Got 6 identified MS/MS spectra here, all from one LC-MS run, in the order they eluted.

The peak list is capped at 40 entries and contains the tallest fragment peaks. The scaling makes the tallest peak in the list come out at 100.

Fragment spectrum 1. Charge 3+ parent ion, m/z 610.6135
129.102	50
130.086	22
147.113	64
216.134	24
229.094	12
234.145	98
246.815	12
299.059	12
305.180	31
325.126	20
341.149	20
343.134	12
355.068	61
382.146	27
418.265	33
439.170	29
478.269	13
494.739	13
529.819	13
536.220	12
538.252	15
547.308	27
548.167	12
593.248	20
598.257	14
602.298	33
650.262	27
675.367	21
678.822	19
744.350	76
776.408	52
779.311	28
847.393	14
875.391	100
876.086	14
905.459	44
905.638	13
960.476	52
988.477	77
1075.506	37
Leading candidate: GGGGGGGGPGGEQETQELASK
How sure: confident
Protein match: Transcriptional regulator protein Pur-beta (Purb, O35295)
Identified fragments: 147.11 is y1, 234.15 is y2, 305.18 is y3, 418.27 is y4, 547.31 is y5, 675.37 is y6, 776.41 is y7, 905.46 is y8, 744.35 is y15^2, 229.09 is b4, 343.13 is b6, 129.10 is y1-H2O, 130.09 is y1-NH3, 216.13 is y2-H2O, 678.82 is y13-NH3^2, 325.13 is b6-H2O, 382.15 is b7-H2O, 439.17 is b8-H2O, 536.22 is b9-H2O, 593.25 is b10-H2O, 650.26 is b11-H2O, 779.31 is b12-H2O

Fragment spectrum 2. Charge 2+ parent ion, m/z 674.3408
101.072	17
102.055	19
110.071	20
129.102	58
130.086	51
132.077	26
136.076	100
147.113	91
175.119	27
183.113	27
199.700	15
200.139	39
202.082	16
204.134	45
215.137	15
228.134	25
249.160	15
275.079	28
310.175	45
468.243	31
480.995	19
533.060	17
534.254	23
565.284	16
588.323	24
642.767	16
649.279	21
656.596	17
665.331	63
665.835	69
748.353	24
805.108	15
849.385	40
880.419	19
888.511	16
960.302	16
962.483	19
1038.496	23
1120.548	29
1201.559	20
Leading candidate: QVSALTVDTEER
How sure: fairly confident
Protein match: Eukaryotic translation initiation factor 4 gamma 3 (Eif4g3, Q80XI3)
Identified fragments: 175.12 is y1, 534.25 is y4, 649.28 is y5, 748.35 is y6, 849.39 is y7, 962.48 is y8, 1120.55 is y10, 228.13 is b2, 101.07 is a1, 200.14 is a2, 665.33 is prec-H2O^2, 665.84 is prec-NH3^2, 102.06 is imm E

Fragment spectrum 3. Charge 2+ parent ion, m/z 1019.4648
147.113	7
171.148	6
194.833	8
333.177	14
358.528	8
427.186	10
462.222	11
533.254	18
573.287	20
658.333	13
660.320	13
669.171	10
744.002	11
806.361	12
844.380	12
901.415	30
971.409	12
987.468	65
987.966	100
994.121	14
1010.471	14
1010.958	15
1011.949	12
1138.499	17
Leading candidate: LC[Carbamidomethyl]RVEQDLAM[Oxidation]GTDAEGEK
How sure: fairly confident
Protein match: Syntaxin-binding protein 1 (Stxbp1, O08599)
Identified fragments: 147.11 is y1, 333.18 is y3, 462.22 is y4, 533.25 is y5, 806.36 is y8, 658.33 is b5, 901.42 is b7, 844.38 is b15-H2O^2, 987.47 is prec-CH4SO^2, 1010.47 is prec-H2O^2, 1010.96 is prec-NH3^2, 987.97 is prec-CH4SO^2 isotope

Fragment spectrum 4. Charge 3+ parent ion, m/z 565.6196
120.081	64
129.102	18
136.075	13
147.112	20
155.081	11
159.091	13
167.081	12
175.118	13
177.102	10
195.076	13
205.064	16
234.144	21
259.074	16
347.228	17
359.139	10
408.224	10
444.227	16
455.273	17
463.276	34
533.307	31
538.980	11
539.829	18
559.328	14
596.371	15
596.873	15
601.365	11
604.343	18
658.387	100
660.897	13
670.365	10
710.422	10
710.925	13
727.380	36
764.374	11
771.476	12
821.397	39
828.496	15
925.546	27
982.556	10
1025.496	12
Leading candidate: ARLNSQGFGC[Carbamidomethyl]AWLSK
How sure: confident
Protein match: Retinoschisin (Rs1, Q9Z1L4)
Identified fragments: 147.11 is y1, 234.14 is y2, 347.23 is y3, 533.31 is y4, 604.34 is y5, 764.37 is y6, 821.40 is y7, 1025.50 is y9, 455.27 is b4, 670.37 is b6, 727.38 is b7, 129.10 is y1-H2O, 120.08 is imm F, 159.09 is imm W

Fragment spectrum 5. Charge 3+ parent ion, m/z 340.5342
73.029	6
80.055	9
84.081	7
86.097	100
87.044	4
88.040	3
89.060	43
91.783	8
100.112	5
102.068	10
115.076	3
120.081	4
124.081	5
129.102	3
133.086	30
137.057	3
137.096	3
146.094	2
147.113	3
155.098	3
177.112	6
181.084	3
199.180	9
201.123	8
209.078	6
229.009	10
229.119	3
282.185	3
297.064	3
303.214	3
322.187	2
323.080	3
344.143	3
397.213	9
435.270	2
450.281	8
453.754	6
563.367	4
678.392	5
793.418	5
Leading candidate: LLDDLFRK
How sure: confident
Protein match: Apoptotic chromatin condensation inducer in the nucleus (Acin1, Q9JIX8)
Identified fragments: 147.11 is y1, 303.21 is y2, 450.28 is y3, 563.37 is y4, 282.19 is y4^2, 678.39 is y5, 793.42 is y6, 397.21 is y6^2, 453.75 is y7^2, 129.10 is y1-H2O, 199.18 is a2, 201.12 is LD-CO internal, 229.12 is LD internal, 344.14 is LDD internal, 84.08 is imm K-NH3, 86.10 is imm L/I, 88.04 is imm D, 120.08 is imm F

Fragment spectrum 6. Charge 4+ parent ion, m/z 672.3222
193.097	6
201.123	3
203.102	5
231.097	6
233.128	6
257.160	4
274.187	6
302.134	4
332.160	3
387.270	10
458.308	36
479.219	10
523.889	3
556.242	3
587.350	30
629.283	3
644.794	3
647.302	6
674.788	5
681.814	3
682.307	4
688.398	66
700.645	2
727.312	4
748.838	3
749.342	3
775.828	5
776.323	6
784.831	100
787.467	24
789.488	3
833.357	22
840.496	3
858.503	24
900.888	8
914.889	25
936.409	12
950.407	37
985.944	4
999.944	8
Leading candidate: GYFEDRRPSANC[Carbamidomethyl]DPYAVTEAIVR
How sure: confident
Identified fragments: 274.19 is y2, 387.27 is y3, 458.31 is y4, 587.35 is y5, 688.40 is y6, 787.47 is y7, 858.50 is y8, 647.30 is b11^2, 727.31 is b12^2, 784.83 is b13^2, 833.36 is b14^2, 914.89 is b15^2, 950.41 is b16^2, 999.94 is b17^2, 700.65 is b18^3, 257.16 is y2-NH3, 840.50 is y8-H2O, 775.83 is b13-H2O^2, 776.32 is b13-NH3^2, 193.10 is a2, 201.12 is VT internal, 203.10 is TE-CO internal, 231.10 is TE internal, 302.13 is TEA internal, 332.16 is PYA internal

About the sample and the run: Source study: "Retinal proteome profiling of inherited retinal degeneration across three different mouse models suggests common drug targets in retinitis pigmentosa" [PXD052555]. The sample was prepared from Mus musculus. Experimental condition: material: retina; genotype: wild type; health: healthy; time: postnatal day 38; setting: dark rearing to postnatal day 28, then cyclic light rearing for 9 days; sex: female. Digest: trypsin. Instrument: Q Exactive (fragmentation by HCD).